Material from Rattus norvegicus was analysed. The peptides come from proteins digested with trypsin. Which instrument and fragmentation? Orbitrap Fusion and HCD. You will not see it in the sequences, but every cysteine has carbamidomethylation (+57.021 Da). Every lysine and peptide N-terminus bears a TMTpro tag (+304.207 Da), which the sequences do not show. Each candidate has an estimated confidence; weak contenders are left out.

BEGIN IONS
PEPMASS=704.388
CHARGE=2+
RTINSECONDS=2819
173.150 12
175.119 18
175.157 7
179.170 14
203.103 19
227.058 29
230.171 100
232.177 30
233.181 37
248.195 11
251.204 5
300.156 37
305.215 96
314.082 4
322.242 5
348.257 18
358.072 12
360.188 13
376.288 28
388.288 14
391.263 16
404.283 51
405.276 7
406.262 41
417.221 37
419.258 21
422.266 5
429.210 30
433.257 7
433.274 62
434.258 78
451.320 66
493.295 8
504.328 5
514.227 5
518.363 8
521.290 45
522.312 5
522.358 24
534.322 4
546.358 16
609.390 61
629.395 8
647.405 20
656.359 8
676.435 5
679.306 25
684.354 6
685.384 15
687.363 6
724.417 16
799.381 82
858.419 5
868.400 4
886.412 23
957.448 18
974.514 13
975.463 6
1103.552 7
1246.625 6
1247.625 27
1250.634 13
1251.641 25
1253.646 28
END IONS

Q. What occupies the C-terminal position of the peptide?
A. That is lysine (K).

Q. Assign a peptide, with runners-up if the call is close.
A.
#1 ESYDSAK (prob. 0.99)

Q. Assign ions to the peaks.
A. whole tag = 305.215; a_1 = 406.262; b_1 = 434.258; y_1 = 451.320; a_2 = 493.295; b_2 = 521.290; y_2 = 522.358; y_3 = 609.390; a_3 = 656.359; b_3 = 684.354; y_4 = 724.417; b_4 = 799.381; a_5 = 858.419; b_5-H2O = 868.400; b_5 = 886.412; b_6 = 957.448; y_6 = 974.514

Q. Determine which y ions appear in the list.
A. y1, y2, y3, y4 and y6.

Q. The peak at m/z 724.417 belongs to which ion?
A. The signal at m/z 724.417 is annotated y_4: the last 4 residues (DSAK), charge 1+.

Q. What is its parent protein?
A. Attractin-like protein 1 (Atrnl1, A0A8I5Y1Z3), residues 765 to 771; number of other genes with the same peptide: 1.